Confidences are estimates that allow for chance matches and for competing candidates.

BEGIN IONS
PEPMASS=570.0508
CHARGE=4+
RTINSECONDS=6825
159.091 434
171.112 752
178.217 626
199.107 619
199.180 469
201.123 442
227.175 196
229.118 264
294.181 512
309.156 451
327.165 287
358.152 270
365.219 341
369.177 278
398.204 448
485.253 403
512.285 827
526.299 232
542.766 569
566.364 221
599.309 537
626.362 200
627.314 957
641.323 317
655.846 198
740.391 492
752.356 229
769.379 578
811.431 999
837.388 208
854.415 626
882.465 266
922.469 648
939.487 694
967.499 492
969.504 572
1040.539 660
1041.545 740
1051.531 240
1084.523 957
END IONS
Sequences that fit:
#1 NGWKPVGDLLIDSLQDHIEK (99%)
PTMs: none | Chemical formula: C102H161N27O32 | Theoretical neutral mass: 2276.1801 Da | Bonds covered: 10 of 19
Fragment assignments: 159.09 [imm. W]; 358.15 [b3]; 369.18 [int. PVGD]; 485.25 [y8²⁺]; 526.30 [y4]; 542.77 [y9²⁺]; 599.31 [y10²⁺]; 641.32 [y5]; 655.85 [y11²⁺]; 752.36 [y6-NH3]; 769.38 [y6]; 837.39 [b8-NH3]; 854.42 [b8]; 882.47 [y7]; 967.50 [b9]; 969.50 [y8]; 1084.52 [y9]

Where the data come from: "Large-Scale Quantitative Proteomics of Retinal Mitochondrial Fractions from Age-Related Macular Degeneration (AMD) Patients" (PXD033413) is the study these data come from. The sample comes from Homo sapiens. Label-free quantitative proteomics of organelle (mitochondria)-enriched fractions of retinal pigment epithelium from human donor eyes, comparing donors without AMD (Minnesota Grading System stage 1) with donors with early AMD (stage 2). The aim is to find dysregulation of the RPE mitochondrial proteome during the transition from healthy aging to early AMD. Experimental condition: material: retinal pigment epithelium, organelle-enriched fraction; clinical group: early AMD (Minnesota Grading System stage 2). Enzyme: trypsin. The peptides were measured on Orbitrap Fusion Lumos.